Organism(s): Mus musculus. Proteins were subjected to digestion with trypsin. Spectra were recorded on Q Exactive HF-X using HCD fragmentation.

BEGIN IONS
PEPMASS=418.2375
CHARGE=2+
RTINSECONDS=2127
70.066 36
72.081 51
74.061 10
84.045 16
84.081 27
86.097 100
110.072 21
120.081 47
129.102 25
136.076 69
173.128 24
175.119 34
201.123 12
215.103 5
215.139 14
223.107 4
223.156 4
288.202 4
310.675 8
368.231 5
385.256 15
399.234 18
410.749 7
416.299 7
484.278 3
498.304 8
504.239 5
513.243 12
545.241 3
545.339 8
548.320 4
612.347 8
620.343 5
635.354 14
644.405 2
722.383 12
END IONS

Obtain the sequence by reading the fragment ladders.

A neutral mass of 834.460 Da follows from the precursor at m/z 418.2375 with charge 2+.

With water plus a proton (19.018) as the starting point, the y ladder from the C-terminus reads:
y1 175.119: +156.101 = R
y2 288.202: +113.083 = L/I
y3 385.256: +97.054 = P
y4 548.320: +163.064 = Y
y5 635.354: +87.034 = S
y6 722.383: +87.029 = S
Going from the last y ion to the whole peptide (MH+): 113.08 = L/I

Peptide match LSSYPIR; calc. mass 834.460 Da. The mass differences alone cannot distinguish L from I.

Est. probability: 0.99
Peak identities: 86.097 = imm(L/I), 136.076 = imm(Y), 70.066 = imm(P), 175.119 = y1+, 173.128 = a2+, 385.256 = y3+, 635.354 = y5+, 722.383 = y6+, 201.123 = b2+, 368.231 = y3-NH3+, 548.320 = y4+, 288.202 = y2+